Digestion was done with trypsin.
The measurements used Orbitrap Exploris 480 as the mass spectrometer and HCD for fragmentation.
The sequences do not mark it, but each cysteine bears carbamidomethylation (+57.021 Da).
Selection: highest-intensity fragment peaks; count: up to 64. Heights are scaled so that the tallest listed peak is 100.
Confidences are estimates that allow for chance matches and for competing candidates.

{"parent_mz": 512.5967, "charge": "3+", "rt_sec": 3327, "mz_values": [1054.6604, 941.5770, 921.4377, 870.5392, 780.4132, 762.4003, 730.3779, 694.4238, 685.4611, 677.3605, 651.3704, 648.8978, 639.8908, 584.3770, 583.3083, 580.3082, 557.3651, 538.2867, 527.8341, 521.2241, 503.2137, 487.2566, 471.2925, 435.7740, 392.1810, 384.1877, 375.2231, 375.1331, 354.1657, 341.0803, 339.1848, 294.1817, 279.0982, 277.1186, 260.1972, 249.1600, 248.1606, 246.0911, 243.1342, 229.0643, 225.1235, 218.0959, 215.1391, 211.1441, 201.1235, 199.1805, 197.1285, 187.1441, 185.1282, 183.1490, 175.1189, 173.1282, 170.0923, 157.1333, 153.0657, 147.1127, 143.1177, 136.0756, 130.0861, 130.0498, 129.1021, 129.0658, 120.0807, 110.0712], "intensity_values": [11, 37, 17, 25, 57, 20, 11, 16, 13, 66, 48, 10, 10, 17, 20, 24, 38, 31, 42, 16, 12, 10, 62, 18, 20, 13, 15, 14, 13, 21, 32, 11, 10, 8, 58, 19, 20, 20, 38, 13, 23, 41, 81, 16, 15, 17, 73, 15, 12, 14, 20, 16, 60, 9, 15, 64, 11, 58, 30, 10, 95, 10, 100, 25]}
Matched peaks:
147.11 y1 +K
294.18 y2 +F
580.31 y5 +GTQ
677.36 y6 +P
339.18 y6 2+
583.31 b5
730.38 b6 +F
129.10 y1-H2O
130.09 y1-NH3
120.08 imm F
Sequence: DKPLEFEPGTQFK (confidence 99%)
PTMs: none | Formula: C71H106N16O22 | Calculated monoisotopic mass: 1534.7668 Da | Precursor mass error: +1.0 ppm | Measured neutral mass: 1534.768 Da | Order not fixed by the main ion series: D1-E5, G9-Q11